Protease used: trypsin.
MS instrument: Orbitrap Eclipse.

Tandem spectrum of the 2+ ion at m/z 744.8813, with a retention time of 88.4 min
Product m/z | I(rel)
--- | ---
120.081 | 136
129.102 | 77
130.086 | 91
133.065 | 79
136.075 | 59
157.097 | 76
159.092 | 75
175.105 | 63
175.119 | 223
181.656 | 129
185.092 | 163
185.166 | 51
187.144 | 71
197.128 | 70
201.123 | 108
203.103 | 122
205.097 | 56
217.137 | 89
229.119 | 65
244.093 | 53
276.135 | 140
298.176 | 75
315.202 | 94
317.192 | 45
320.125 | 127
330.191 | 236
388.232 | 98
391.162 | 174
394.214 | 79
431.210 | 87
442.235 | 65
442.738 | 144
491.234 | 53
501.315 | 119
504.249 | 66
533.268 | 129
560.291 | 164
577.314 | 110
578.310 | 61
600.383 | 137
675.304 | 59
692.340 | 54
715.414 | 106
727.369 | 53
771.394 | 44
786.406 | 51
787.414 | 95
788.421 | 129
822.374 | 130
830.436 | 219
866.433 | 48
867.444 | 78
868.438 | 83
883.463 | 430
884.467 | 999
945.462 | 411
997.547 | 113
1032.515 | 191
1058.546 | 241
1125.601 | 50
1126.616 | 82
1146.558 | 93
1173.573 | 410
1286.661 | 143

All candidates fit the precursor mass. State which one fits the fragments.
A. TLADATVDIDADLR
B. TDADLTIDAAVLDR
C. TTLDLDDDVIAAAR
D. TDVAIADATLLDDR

C, which is TTLDLDDDVIAAAR.

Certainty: 99%
Marked peaks: 945.462 is y9, 1173.573 is y11, 1058.546 is y10, 175.119 is y1, 830.436 is y8, 185.092 is b2-H2O, 1286.661 is y12, 600.383 is y6, 203.103 is b2, 501.315 is y5, 715.414 is y7, 388.232 is y4, 431.210 is b4, 298.176 is b3-H2O, 317.192 is y3
Further peaks fit a co-eluting peptide: GNSDSWPDTKNPLFDGAQER [z=3] - 675.304 is y6, 822.374 is y7, 1032.515 is y9, 1146.558 is y10